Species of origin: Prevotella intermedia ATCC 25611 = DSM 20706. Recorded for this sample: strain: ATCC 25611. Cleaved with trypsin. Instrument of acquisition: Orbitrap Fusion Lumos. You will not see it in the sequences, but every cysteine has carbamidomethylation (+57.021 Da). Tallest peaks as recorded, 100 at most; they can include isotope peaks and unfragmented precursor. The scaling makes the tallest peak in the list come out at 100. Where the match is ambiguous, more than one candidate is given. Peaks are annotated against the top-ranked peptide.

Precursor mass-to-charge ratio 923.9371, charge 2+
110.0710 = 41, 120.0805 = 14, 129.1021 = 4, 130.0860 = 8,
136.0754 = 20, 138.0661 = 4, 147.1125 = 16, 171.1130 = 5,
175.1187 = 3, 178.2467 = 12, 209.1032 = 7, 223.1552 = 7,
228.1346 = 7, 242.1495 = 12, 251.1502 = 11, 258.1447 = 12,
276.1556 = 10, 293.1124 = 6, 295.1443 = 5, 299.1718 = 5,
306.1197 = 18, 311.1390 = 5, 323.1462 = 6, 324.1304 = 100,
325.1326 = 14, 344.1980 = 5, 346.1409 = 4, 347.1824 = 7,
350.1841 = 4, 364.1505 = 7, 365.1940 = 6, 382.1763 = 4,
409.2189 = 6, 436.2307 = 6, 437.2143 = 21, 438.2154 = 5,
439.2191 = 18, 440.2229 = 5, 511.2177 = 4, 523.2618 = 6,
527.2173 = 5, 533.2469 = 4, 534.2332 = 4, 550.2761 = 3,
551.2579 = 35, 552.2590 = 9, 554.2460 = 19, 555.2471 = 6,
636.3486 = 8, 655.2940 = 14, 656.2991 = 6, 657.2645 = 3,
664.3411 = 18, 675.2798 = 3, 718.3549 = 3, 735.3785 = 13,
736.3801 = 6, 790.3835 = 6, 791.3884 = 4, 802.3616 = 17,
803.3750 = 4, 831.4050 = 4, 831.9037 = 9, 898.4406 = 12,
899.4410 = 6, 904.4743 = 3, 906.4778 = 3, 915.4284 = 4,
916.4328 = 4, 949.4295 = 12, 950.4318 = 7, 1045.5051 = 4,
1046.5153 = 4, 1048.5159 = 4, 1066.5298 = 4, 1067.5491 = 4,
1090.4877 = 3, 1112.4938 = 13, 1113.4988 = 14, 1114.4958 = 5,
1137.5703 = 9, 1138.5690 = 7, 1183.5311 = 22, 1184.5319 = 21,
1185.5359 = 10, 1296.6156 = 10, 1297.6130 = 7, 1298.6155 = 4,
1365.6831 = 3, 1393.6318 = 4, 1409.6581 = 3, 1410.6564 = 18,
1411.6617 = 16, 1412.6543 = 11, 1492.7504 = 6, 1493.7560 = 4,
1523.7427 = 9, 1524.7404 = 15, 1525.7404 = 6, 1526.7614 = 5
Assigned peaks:
- 147.1125: y1 +K
- 276.1556: y2 +E
- 439.2191: y3 +Y
- 554.2460: y4 +D
- 655.2940: y5 +T
- 802.3616: y6 +F
- 949.4295: y7 +F
- 1112.4938: y8 +Y
- 1183.5311: y9 +A
- 1296.6156: y10 +I
- 1410.6564: y11 +N
- 1523.7427: y12 +L
- 324.1304: b3 +N(+0.98)AH
- 437.2143: b4 +L
- 551.2579: b5 +N
- 664.3411: b6 +I
- 735.3785: b7 +A
- 898.4406: b8 +Y
- 1045.5051: b9 +F
- 523.2618: b9²⁺
- 129.1021: y1-H2O
- 130.0860: y1-NH3
- 258.1447: y2-H2O
- 1393.6318: y11-NH3
- 306.1197: b3-H2O
- 533.2469: b5-H2O
- 534.2332: b5-NH3
- 718.3549: b7-NH3
- 409.2189: a4
- 636.3486: a6
- 915.4284: parent-NH3²⁺
- 209.1032: internal-AH
- 223.1552: internal-HL-CO
- 228.1346: internal-LN
- 251.1502: internal-HL
- 293.1124: internal-YE
- 295.1443: internal-FF
- 299.1718: internal-NIA
- 311.1390: internal-YF
- 346.1409: internal-FTD-H2O
- 364.1505: internal-FTD
- 365.1940: internal-HLN
- 382.1763: internal-AYF
- 436.2307: internal-AHLN
- 511.2177: internal-FFTD
- 527.2173: internal-FTDY
- 110.0710: imm. H
- 120.0805: imm. F
- 136.0754: imm. Y
- 325.1326: b3 isotope
- 438.2154: b4 isotope
- 440.2229: y3 isotope
- 552.2590: b5 isotope
- 555.2471: y4 isotope
- 656.2991: y5 isotope
- 736.3801: b7 isotope
- 899.4410: b8 isotope
- 950.4318: y7 isotope
- 1046.5153: b9 isotope
- 1113.4988: y8 isotope
- 1114.4958: y8 2nd isotope
- 1184.5319: y9 isotope
- 1185.5359: y9 2nd isotope
- 1297.6130: y10 isotope
- 1298.6155: y10 2nd isotope
- 1411.6617: y11 isotope
- 1412.6543: y11 2nd isotope
- 1524.7404: y12 isotope
- 1525.7404: y12 2nd isotope
What it could be:
1. N(+0.98)AHLNIAYFFTDYEK	probable, 95%
Elemental formula: C87H119N19O26
Error: +1.2 ppm
Neutral mass: 1845.860 Da